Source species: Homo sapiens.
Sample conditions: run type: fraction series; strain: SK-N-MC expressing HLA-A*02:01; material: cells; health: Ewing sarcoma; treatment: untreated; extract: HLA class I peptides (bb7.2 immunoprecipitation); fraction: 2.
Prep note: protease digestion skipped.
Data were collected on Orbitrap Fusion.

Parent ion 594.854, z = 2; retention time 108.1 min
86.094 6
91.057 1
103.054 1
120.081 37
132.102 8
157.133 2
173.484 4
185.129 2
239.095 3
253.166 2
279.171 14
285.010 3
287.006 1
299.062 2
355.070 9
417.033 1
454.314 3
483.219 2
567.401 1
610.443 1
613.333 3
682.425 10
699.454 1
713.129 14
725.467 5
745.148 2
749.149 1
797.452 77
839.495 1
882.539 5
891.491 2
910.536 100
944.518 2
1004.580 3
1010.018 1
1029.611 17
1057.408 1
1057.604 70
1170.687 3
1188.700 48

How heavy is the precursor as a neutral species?
1187.693 Da = 2 × (m/z − 1.00728).

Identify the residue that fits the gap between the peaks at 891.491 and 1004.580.
A residue mass of 113.084, that of leucine or isoleucine (L/I), matches the observed gap of 113.089.

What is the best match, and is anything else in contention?
#1 ALIRLDDLFL: 0.99

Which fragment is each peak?
910.536 → b_8
797.452 → b_7
1057.604 → b_9
1188.700 → prec
120.081 → imm F
1029.611 → a_9
279.171 → y_2
682.425 → b_6
132.102 → y_1
86.094 → imm L/I
882.539 → a_8
1004.580 → y_8
454.314 → b_4
891.491 → y_7
157.133 → a_2
185.129 → b_2
567.401 → b_5

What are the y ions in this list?
y1, y2, y7 and y8.

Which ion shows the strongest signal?
The m/z 910.536 peak is b_8, meaning the first 8 residues (ALIRLDDL), charge 1+.

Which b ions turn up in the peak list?
b2, b4, b5, b6, b7, b8 and b9.